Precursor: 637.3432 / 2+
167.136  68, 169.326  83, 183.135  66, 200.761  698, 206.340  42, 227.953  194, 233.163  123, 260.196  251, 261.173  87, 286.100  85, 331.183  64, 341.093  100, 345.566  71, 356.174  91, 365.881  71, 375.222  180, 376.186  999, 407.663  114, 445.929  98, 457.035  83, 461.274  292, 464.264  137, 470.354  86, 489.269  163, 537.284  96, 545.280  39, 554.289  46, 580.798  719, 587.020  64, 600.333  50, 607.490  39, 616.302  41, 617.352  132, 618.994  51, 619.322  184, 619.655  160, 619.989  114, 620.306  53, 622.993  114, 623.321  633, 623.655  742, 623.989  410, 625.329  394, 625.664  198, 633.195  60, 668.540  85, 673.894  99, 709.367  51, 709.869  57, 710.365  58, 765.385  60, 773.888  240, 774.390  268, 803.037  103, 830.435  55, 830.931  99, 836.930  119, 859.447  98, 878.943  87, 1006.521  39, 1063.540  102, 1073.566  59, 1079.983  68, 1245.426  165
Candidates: unidentified

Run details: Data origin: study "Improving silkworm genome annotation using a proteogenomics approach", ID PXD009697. Origin (species): Bombyx mori. Proteins extracted, separated by SDS-PAGE, in-gel digested; peptides analysed by shotgun nanoflow LC-MS/MS on an Ettan MDLC system coupled to an LTQ-Orbitrap. Proteolytic enzyme: trypsin. The instrument in this experiment was LTQ Orbitrap.